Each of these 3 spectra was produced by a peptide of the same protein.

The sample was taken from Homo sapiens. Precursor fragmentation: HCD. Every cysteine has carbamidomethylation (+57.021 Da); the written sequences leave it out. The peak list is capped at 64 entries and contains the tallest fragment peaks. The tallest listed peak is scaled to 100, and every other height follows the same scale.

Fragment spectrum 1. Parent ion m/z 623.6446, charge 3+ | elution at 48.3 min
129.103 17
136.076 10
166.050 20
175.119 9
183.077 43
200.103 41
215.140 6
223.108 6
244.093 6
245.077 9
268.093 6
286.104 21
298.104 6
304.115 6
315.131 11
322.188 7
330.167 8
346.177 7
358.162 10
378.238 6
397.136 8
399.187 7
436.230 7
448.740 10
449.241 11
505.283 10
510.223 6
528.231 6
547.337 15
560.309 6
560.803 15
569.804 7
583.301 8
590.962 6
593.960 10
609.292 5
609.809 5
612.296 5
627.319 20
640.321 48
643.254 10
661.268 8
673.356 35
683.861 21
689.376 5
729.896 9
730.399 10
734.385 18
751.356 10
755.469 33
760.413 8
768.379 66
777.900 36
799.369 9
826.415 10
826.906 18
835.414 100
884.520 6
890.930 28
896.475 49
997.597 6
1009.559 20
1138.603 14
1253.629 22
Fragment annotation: {"y1": 175.119, "y2": 322.188, "y3": 436.230, "y4": 583.301, "y5": 640.321, "y6": 768.379, "y7": 896.475, "y7^2": 448.740, "y8": 1009.559, "y8^2": 505.283, "y9": 1138.603, "y9^2": 569.804, "y10": 1253.629, "y10^2": 627.319, "y11^2": 683.861, "y12^2": 734.385, "y13^2": 777.900, "y14^2": 835.414, "b2": 200.103, "b3": 315.131, "y6-NH3": 751.356, "y9-H2O^2": 560.803, "y14-H2O^2": 826.415, "y14-NH3^2": 826.906, "y15-NH3^2": 890.930, "b2-NH3": 183.077, "b3-NH3": 298.104, "internal-TL": 215.140, "internal-QD": 244.093, "internal-DE": 245.077, "internal-DST-H2O": 286.104, "internal-DST": 304.115, "internal-TLD": 330.167, "internal-LDE": 358.162, "y7^2+i": 449.241}
Sequence: AQDSTLDEIKQGFNFR
ID confidence: secure

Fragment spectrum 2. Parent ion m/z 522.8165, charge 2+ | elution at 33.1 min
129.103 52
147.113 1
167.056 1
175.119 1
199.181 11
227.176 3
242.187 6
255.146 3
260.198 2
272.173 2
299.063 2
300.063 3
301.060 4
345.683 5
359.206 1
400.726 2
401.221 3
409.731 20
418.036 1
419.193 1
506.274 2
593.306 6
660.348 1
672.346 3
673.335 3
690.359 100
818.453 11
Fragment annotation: {"y1": 175.119, "y2": 272.173, "y3": 359.206, "y4": 506.274, "y5": 593.306, "y6": 690.359, "y6^2": 345.683, "y7": 818.453, "y7^2": 409.731, "b2": 227.176, "y2-NH3": 255.146, "y6-H2O": 672.346, "y6-NH3": 673.335, "y7-H2O^2": 400.726, "y7-NH3^2": 401.221, "a2": 199.181, "internal-LK": 242.187, "internal-PSFS": 419.193}
Sequence: LLKPSFSPR
ID confidence: secure

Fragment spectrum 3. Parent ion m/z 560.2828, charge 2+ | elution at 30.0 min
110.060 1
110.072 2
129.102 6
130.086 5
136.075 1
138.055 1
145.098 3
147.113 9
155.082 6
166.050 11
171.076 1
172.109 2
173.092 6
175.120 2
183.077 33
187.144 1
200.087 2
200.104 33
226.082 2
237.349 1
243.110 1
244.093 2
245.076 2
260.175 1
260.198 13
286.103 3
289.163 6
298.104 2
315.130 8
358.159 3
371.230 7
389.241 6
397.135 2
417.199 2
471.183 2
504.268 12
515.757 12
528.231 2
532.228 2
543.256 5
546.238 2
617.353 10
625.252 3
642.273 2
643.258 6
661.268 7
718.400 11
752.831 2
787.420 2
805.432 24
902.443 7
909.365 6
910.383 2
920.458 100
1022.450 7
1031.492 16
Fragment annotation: {"y1": 147.113, "y2": 260.198, "y3": 389.241, "y4": 504.268, "y5": 617.353, "y6": 718.400, "y7": 805.432, "y8": 920.458, "b2": 200.104, "b3": 315.130, "y1-H2O": 129.102, "y1-NH3": 130.086, "y3-H2O": 371.230, "y7-H2O": 787.420, "y8-H2O": 902.443, "y9-NH3": 1031.492, "y9-H2O^2": 515.757, "b2-NH3": 183.077, "b3-NH3": 298.104, "a2": 172.109, "internal-QD": 244.093, "internal-DE": 245.076, "internal-LDE": 358.159, "internal-DSTL": 417.199}
Sequence: AQDSTLDEIK
ID confidence: secure

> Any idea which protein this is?
Serpin A12 (SERPINA12, Q8IW75).

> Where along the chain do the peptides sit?
LLKPSFSPR (20-28), AQDSTLDEIK (90-99), AQDSTLDEIKQGFNFR (90-105).

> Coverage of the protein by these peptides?
That is 25 of 414 residues, so 6%.